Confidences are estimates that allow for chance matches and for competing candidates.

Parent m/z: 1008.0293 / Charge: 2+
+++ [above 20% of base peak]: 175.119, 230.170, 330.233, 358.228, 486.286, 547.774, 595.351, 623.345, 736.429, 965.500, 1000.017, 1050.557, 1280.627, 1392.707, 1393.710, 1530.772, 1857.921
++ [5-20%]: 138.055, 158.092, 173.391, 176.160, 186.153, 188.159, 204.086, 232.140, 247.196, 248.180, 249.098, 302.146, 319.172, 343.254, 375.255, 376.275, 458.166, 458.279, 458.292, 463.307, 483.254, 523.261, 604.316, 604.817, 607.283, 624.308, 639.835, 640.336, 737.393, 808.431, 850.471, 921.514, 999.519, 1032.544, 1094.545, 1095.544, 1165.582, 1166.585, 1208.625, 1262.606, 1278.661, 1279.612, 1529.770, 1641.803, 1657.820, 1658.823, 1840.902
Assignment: [TMT6plex]-QQHLNDEIAITGFSGR
How sure: 99%
Competing matches: -
Formula: C84[13C]4H140N25[15N]O28
Mass error: +0.3 ppm
Measured neutral mass: 2014.044 Da
Marked peaks: tag ion (230.170) | b1 (358.228) | b2 (486.286) | y10 (1050.557) | b3 (623.345) | a3 (595.351) | a1 (330.233) | y13 M+1 (1393.710) | y13 (1392.707) | b6 (965.500) | parent-NH3++ M+1 (1000.017) | y1 (175.119) | b4 (736.429) | y14 M+1 (1530.772) | y6 (624.308) | y8 (808.431) | y5 (523.261) | y9 (921.514) | b7 M+1 (1095.544) | b9++ M+1 (640.336) | b8++ M+1 (604.817) | y14 (1529.770) | b9 (1278.661) | b7 (1094.545) | a2 (458.292) | parent-NH3++ (999.519) | b8++ (604.316) | b9++ (639.835) | y1-NH3 (158.092) | y7 (737.393) | y11 M+1 (1166.585) | b5 (850.471) | y15 M+1 (1658.823) | y11 (1165.582) | y3 (319.172) | y12-NH3 (1262.606) | y3-NH3 (302.146) | y10-H2O (1032.544) | y2 (232.140) | y15 (1657.820) | y6-NH3 (607.283)

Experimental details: The sample was prepared from Drosophila melanogaster. Recorded for this sample: run type: fraction series; strain: w1118; material: thorax (skeletal muscle), male; mixed conditions: age 1 week and 8 weeks; fraction: 12. The protease here was trypsin. Acquisition: HCD on Orbitrap Fusion.